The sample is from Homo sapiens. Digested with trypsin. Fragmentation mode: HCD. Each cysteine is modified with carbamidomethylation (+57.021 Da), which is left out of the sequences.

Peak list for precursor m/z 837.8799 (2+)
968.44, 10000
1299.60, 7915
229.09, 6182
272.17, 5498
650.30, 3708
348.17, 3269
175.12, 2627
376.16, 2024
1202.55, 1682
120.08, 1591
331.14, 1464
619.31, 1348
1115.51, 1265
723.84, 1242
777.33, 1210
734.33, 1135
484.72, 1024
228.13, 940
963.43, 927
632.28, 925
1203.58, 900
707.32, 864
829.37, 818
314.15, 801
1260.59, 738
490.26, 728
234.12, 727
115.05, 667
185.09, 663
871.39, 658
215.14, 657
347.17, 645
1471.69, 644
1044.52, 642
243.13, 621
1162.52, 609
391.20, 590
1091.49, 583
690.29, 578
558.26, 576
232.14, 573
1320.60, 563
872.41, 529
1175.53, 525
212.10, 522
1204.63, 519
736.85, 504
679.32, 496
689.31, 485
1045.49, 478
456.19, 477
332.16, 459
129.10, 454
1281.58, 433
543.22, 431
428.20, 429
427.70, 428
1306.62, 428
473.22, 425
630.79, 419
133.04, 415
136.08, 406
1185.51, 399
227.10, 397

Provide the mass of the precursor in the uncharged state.
Neutral mass: 1673.745 Da; formula: (m/z − 1.00728) × 2.

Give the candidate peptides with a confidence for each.
GGNFPSFPHDEVTDR - high

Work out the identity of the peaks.
175.12 = y1+ | 391.20 = y3+ | 490.26 = y4+ | 619.31 = y5+ | 734.33 = y6+ | 871.39 = y7+ | 968.44 = y8+ | 484.72 = y8++ | 1115.51 = y9+ | 558.26 = y9++ | 1202.55 = y10+ | 1299.60 = y11+ | 650.30 = y11++ | 723.84 = y12++ | 115.05 = b2+ | 229.09 = b3+ | 376.16 = b4+ | 473.22 = b5+ | 707.32 = b7+ | 1185.51 = b11+ | 1281.58 = y11-H2O+ | 456.19 = b5-NH3+ | 543.22 = b6-NH3+ | 689.31 = b7-H2O+ | 690.29 = b7-NH3+ | 348.17 = a4+ | 679.32 = a7+ | 829.37 = precursor-NH3++ | 185.09 = int PS | 314.15 = int FPS-H2O | 332.16 = int FPS | 120.08 = immonium F